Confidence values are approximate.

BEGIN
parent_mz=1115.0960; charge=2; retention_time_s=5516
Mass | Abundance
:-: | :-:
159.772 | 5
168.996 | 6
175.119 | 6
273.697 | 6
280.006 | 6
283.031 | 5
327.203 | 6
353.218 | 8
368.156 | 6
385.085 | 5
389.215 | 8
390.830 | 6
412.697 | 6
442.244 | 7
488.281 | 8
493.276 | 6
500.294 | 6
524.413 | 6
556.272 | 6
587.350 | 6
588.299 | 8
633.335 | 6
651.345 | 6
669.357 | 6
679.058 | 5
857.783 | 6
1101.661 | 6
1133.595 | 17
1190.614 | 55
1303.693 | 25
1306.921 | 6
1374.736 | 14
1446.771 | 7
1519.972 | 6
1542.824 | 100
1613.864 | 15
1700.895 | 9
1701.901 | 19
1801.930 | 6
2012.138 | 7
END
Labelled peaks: 175.119 y1+ +R | 389.215 y3+ +VD | 488.281 y4+ +V | 587.350 y5+ +V | 1133.595 y10+ | 1190.614 y11+ +G | 1303.693 y12+ +I | 1374.736 y13+ +A | 1542.824 y15+ +PA | 1613.864 y16+ +A | 1700.895 y17+ +S | 1801.930 y18+ +T | 327.203 b3+ +IVN | 669.357 b7-H2O+ | 353.218 PAAI internal
Proposed sequence: IVNTTSAPAAIGPYSQAVVVDR
Confidence: 0.99
PTMs: none
Elemental formula: C98H161N27O32
Theoretical neutral mass: 2228.1801 Da
Precursor error: -1.2 ppm
Explained intensity: 64%
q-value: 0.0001
Precursor neutral mass: 2228.177 Da
Order taken from the database: I1-N3, P8-A9, P13-A17, V20-D21

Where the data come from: This sample is of Sparus aurata origin. Sample conditions: material: liver; trial: overcrowding; time: 54 days. The digest was prepared with trypsin. The mass spectrometer used for acquisition was Q Exactive.